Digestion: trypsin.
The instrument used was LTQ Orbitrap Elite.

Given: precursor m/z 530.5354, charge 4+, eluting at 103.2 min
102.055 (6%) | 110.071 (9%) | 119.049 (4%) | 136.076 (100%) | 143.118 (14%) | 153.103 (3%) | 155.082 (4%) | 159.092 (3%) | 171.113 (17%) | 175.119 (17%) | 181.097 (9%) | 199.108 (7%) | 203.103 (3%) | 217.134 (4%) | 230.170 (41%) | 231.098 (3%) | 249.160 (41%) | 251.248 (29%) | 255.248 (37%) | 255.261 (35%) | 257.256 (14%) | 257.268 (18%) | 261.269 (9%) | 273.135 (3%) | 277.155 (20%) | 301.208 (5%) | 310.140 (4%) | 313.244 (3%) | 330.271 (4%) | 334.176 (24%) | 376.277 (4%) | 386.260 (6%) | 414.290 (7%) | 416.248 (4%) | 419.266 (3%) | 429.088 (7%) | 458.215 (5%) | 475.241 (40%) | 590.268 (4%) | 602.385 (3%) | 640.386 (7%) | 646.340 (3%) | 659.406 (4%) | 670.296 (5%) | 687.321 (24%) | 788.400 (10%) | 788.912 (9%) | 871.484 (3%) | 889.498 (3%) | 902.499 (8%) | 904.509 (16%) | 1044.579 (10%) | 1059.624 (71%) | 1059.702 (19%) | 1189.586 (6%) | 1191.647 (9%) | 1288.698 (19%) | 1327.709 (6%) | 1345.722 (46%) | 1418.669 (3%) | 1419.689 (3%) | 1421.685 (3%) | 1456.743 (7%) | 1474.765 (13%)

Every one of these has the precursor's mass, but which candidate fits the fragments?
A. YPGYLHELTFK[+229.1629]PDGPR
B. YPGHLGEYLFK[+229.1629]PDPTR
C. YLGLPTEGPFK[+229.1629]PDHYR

Answer: C (YLGLPTEGPFK[+229.1629]PDHYR). Series b and y, matched ions: 1 for A, 1 for B and 11 for C.

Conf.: very high
Annotated peaks:
- y1, 175.12
- y3, 475.24
- y4, 590.27
- y5, 687.32
- y6, 1044.58
- y7, 1191.65
- y8, 1288.70
- y9, 1345.72
- y10, 1474.77
- b2, 277.16
- b3, 334.18
- y3-NH3, 458.22
- y5-NH3, 670.30
- y9-H2O, 1327.71
- y10-H2O, 1456.74
- a2, 249.16
- int. LG-CO, 143.12
- int. GP, 155.08
- int. LG, 171.11
- int. PT-H2O, 181.10
- int. PT, 199.11
- int. TE-CO, 203.10
- int. TE, 231.10
- int. PFK[+229.1629], 602.39
- int. GPFK[+229.1629], 659.41
- immonium E, 102.06
- immonium H, 110.07
- immonium Y, 136.08
- tag ion, 230.17